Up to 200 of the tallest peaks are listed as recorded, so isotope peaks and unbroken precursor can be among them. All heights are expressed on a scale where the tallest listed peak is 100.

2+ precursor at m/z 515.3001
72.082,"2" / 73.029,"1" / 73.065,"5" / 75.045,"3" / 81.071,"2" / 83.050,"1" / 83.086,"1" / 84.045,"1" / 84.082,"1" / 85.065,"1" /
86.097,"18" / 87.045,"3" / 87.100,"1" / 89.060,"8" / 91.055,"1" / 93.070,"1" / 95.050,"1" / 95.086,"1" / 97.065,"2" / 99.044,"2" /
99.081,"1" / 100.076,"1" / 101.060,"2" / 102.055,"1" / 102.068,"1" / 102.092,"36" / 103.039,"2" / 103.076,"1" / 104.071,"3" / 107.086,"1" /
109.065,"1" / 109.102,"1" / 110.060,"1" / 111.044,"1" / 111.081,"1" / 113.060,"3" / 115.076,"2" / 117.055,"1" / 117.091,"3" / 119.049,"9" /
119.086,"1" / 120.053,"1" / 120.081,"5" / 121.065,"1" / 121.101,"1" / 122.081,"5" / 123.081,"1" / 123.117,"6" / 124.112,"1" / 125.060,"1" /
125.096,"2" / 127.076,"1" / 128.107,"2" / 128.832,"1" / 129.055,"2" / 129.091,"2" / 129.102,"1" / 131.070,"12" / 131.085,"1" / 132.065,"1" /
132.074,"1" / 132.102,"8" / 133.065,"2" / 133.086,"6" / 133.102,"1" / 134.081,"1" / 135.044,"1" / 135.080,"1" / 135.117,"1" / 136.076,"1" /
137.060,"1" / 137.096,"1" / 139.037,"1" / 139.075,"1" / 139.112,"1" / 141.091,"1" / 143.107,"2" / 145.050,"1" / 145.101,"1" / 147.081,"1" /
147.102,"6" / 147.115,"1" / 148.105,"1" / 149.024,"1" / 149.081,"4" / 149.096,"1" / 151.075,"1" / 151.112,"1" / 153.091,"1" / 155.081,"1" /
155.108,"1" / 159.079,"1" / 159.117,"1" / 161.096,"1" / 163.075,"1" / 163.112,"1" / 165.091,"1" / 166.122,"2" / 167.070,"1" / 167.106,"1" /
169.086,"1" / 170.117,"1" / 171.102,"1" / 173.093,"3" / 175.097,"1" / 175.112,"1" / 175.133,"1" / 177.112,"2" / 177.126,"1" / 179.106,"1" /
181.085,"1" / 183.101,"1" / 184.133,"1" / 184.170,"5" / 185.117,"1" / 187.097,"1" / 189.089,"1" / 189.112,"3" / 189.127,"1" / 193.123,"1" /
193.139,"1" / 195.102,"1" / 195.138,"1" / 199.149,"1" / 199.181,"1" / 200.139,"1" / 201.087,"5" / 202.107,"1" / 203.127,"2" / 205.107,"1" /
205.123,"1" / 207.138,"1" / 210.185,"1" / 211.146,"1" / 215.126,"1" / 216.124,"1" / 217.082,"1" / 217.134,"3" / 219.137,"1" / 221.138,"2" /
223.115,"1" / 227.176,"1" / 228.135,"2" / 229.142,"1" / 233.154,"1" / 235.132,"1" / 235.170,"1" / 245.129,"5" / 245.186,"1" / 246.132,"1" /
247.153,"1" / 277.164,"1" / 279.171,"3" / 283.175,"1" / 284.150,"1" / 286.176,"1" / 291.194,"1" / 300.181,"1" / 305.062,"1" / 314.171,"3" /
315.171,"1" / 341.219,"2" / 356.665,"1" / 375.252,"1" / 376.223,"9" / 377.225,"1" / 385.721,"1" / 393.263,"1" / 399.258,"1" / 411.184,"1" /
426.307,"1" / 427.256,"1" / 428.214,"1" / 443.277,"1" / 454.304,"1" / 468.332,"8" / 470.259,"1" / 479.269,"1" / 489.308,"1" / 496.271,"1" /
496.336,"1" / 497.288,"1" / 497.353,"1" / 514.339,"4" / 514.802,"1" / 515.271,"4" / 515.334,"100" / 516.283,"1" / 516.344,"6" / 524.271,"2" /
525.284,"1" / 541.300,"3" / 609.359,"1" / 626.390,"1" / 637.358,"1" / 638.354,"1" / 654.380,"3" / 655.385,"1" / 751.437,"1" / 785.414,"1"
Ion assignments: y1 +L 132.10 | y2 +F 279.17 | y3 +P 376.22 | y4 +I 489.31 | b2 +AE 201.09 | b3 +L 314.17 | b4 +L 427.26 | b5 +N 541.30 | b6 +I 654.38 | b7 +P 751.44 | b5-NH3 524.27 | b6-NH3 637.36 | a2 173.09 | a3 286.18 | a4 399.26 | a6 626.39 | int. LLN 341.22 | int. LLNI 454.30 | int. ELLN 470.26 | imm. E-H2O 84.05 | imm. L/I 86.10 | imm. E 102.06 | imm. F 120.08 | imm. L/I iso1 87.10 | b3 iso1 315.17 | y3 iso1 377.23 | b6 iso1 655.39
Sequence: AELLNIPFL
Certainty: high, 90%
Theoretical neutral mass: 1028.5906 Da
Share of listed intensity explained: 16%
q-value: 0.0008
Protein: UDP-glucuronosyltransferase 2B17 (UGT2B17, O75795)
Position in protein: 162-170
Organism: Homo sapiens

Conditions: The sample under study is from Homo sapiens. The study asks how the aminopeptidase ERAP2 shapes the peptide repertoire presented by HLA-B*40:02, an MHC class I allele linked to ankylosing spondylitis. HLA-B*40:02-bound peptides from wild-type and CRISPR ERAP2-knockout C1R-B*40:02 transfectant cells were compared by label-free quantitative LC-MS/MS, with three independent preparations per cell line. Sample details: strain: HMy2.C1R transfected with HLA-B*40:02; material: B lymphoblastoid cells; extract: HLA class I-bound peptides (W6/32 immunoaffinity, acid elution). No enzymatic digestion preceded the measurement of these peptides. MS/MS on Q Exactive, fragmentation by HCD.